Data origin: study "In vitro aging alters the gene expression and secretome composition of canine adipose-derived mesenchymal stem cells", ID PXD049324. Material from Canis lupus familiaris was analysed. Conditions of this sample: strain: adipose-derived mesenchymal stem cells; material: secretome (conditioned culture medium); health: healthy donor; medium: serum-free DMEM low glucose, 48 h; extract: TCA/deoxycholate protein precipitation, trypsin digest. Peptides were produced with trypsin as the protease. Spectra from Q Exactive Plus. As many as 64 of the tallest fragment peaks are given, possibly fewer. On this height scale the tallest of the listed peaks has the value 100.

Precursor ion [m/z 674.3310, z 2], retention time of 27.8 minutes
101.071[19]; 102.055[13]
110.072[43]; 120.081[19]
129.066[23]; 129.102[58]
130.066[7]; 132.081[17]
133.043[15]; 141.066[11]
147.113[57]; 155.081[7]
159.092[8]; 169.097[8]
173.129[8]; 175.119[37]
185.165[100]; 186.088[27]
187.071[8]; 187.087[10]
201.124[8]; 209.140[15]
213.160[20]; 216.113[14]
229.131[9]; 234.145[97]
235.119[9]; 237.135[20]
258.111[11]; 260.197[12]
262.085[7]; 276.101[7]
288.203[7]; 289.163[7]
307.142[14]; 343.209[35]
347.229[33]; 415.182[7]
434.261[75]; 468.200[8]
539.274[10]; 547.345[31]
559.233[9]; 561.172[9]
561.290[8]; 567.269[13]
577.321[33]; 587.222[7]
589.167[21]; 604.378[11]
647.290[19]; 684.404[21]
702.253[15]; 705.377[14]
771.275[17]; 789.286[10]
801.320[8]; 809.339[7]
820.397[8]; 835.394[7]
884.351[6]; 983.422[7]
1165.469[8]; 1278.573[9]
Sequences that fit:
- LVDGQC(+47.98)HISLSK	90%
Modifications: trioxidation on C6
Chemical formula: C55H94N16O21S
Matched intensity: 51%
Bond coverage: 8 of 11
Annotation:
ion	m/z
y1	147.113
y2	234.145
y3	347.229
y4	434.261
y5	547.345
y6	684.404
y7	835.394
b2	213.160
b7	801.320
y1-H2O	129.102
b9-H2O	983.422
a2	185.165
internal-IS-CO	173.129
internal-GQ	186.088
internal-IS	201.124
immonium Q	101.071
immonium H	110.072